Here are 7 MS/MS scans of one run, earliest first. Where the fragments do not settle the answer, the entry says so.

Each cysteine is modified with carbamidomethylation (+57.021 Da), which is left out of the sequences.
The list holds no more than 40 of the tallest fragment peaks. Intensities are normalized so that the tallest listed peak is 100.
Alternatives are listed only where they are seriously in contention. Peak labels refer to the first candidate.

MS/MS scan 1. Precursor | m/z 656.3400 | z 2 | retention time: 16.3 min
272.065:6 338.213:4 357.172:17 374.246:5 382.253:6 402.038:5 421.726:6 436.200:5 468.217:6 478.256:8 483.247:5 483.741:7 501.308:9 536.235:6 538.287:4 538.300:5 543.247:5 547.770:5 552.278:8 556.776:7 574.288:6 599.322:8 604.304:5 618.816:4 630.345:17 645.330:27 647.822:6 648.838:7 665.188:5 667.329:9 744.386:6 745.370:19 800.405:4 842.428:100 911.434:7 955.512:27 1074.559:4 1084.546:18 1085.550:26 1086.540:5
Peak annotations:
* 357.172 = b3
* 382.253 = y3-18
* 421.726 = y7^2+
* 478.256 = y8^2+
* 501.308 = y4
* 599.322 = y10^2+
* 630.345 = y5
* 647.822 = precursor-17^2+
* 745.370 = y6
* 842.428 = y7
* 955.512 = y8
* 1084.546 = y9
Peptide candidates:
- NLELPDETKPR, probability 99%
Observed mass: 1310.665 Da
Likely co-fragmented peptide: SISIHEPQCLK/2 at m/z 656.33, with b5 538.287, y5 645.330, b6 667.329, y7 911.434

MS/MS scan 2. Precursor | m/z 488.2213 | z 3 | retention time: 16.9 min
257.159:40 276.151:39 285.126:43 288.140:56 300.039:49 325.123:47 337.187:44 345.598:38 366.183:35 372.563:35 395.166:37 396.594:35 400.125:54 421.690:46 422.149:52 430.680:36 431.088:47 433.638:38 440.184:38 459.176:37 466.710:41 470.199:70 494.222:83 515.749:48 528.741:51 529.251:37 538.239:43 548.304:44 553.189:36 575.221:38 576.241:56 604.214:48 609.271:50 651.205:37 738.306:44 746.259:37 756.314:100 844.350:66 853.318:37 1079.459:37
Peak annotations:
* 276.151 = y2
* 494.222 = y4
* 528.741 = b9^2+
* 738.306 = y6-18
* 756.314 = y6
Peptide candidates:
- VFHVHSDFSMEK, probability 85%
Observed mass: 1461.642 Da

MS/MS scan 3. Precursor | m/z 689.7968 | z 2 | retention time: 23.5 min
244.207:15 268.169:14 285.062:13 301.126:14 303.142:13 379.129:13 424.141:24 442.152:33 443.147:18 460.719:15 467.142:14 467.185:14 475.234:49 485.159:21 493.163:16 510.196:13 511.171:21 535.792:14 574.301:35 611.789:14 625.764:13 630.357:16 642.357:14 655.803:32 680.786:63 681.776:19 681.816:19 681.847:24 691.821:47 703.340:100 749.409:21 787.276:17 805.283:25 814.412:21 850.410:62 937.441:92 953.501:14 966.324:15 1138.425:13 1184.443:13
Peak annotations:
* 301.126 = int. HY
* 424.141 = b4-18
* 442.152 = b4
* 475.234 = y3
* 511.171 = b5-18
* 574.301 = y4
* 625.764 = y10-17^2+
* 680.786 = precursor-18^2+
* 703.340 = y5
* 787.276 = b7-18
* 805.283 = b7
* 850.410 = y6
* 937.441 = y7
Peptide candidates:
- (pyro)-QNDTSFEVHYR, probability 99%
Observed mass: 1377.579 Da

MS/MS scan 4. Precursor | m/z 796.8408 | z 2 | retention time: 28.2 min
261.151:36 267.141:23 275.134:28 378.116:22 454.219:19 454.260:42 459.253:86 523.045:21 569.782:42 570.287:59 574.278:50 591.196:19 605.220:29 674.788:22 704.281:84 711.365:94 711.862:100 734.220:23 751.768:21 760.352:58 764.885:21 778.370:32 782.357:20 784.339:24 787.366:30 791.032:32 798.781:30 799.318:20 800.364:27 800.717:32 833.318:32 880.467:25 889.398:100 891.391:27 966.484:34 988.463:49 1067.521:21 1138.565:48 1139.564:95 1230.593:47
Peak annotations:
* 261.151 = y3
* 459.253 = y5
* 574.278 = y6
* 605.220 = b5
* 704.281 = b6
* 760.352 = y7
* 833.318 = b7
* 889.398 = y8
* 988.463 = y9
Peptide candidates:
- VEDTCVEWDPTGGK, probability 90%
Observed mass: 1591.667 Da

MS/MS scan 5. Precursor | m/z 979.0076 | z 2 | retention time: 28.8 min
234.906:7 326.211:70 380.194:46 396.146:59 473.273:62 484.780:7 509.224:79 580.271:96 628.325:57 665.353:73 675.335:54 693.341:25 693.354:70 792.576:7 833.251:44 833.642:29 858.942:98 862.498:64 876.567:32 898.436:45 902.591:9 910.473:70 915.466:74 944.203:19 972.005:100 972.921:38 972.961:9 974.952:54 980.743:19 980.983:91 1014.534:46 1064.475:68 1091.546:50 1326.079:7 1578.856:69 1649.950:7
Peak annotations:
* 380.194 = b3
* 580.271 = b5
* 675.335 = b6-18
* 693.354 = b6
* 898.436 = y8-17
* 910.473 = y16^2+
* 915.466 = y8
* 1014.534 = y9
Peptide candidates:
- HELEALHLVNQEALNAR, probability 90%
Observed mass: 1956.001 Da

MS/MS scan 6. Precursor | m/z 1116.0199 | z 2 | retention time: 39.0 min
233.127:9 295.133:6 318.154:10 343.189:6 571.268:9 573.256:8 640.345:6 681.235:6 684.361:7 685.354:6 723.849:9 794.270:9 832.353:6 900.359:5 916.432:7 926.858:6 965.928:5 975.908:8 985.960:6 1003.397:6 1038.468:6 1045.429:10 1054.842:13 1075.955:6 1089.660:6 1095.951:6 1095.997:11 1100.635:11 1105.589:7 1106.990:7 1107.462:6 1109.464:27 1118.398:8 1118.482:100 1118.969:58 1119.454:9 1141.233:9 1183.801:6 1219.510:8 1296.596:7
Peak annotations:
* 233.127 = a2
* 573.256 = b6
* 985.960 = y19^2+
Peptide candidates:
- YPPGGTPVEVSKDDPGEVM(ox)QL, probability 60%
Observed mass: 2230.025 Da

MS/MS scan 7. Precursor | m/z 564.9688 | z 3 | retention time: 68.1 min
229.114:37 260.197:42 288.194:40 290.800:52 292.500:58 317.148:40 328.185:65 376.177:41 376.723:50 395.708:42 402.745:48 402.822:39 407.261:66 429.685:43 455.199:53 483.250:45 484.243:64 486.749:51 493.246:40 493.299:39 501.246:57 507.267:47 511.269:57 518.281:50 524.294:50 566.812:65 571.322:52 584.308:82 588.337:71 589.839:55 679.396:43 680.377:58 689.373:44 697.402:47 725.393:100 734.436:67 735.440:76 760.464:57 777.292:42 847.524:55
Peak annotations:
* 260.197 = y2
* 407.261 = y3
* 679.396 = y11^2+
* 734.436 = y6
* 847.524 = y7
Peptide candidates:
- SM(ox)TILM(ox)HIVVEFIK, probability 90%
Observed mass: 1691.885 Da

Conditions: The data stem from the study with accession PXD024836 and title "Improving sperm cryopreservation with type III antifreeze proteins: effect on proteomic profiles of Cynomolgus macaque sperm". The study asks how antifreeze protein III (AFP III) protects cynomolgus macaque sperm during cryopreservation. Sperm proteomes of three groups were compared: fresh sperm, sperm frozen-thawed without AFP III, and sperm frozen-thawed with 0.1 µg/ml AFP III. The sample: organism: Macaca fascicularis; material: sperm. Proteolysis: trypsin. Instrument = timsTOF Pro.